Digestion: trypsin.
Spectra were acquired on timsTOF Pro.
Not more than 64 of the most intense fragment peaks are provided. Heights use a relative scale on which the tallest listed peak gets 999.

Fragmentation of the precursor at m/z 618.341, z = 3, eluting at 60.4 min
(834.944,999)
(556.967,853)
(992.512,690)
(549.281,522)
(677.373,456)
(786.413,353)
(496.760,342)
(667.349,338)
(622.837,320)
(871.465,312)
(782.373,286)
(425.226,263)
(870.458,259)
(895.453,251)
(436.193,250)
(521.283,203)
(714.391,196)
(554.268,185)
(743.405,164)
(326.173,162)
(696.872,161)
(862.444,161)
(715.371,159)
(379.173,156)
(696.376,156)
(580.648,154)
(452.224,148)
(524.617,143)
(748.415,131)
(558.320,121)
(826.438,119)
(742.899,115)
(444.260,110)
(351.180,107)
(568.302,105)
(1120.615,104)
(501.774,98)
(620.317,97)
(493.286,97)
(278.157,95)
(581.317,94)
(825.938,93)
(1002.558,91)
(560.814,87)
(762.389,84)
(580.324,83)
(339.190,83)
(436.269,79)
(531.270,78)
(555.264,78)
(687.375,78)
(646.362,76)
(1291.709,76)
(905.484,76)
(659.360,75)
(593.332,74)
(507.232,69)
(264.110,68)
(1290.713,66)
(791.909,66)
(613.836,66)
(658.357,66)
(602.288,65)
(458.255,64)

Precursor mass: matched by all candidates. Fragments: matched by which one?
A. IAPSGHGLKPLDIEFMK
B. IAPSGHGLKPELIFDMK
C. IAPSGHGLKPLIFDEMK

A. Number of matched b and y ions: 17 for A, 13 for B and 14 for C.

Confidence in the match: 99%
Fragment assignments:
- 278.157: y2+
- 326.173: int(PLD)
- 379.173: int(PSGH)
- 425.226: y3+
- 436.193: int(PSGHG)
- 436.269: int(HGLK)
- 496.760: y8++
- 524.617: y14+++
- 549.281: int(PSGHGL)
- 554.268: y4+
- 556.967: y15+++
- 560.814: y9++
- 568.302: int(PLDIE)
- 580.648: y16+++
- 620.317: b7+
- 667.349: y5+
- 714.391: y12++
- 715.371: int(PLDIEF)
- 742.899: y13++
- 743.405: y13++ isotope
- 782.373: y6+
- 786.413: y14++
- 825.938: y15-H2O++
- 826.438: y15-NH3++
- 834.944: y15++
- 870.458: y16++
- 895.453: y7+
- 992.512: y8+
- 1120.615: y9+
- 1290.713: y11+
- 1291.709: y11+ isotope